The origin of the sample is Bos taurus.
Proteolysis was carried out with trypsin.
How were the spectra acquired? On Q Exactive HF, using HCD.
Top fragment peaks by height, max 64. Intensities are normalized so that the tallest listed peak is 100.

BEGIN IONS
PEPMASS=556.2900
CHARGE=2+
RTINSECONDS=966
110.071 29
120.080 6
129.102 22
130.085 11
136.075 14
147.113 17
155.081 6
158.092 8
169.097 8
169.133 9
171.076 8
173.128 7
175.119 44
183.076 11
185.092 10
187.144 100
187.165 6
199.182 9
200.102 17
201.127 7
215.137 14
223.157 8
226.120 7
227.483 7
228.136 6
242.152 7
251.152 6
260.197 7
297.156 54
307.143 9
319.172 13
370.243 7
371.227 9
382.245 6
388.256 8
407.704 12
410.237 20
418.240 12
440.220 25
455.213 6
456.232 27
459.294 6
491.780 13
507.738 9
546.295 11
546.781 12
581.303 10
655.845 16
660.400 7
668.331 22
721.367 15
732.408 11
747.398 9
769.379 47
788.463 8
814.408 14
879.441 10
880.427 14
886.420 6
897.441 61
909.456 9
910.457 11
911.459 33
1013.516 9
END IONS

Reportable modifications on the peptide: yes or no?
No.

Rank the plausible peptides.
TIQTSYVGSR
Chance of being right: 99%
Also possible: none close

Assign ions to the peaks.
136.075 [immonium Y]; 158.092 [y1-17]; 175.119 [y1]; 187.144 [a2]; 215.137 [b2]; 242.152 [int. IQ]; 319.172 [y3]; 418.240 [y4]; 440.220 [y8-18^2]; 581.303 [y5]; 668.331 [y6]; 769.379 [y7]; 879.441 [y8-18]; 880.427 [y8-17]; 897.441 [y8]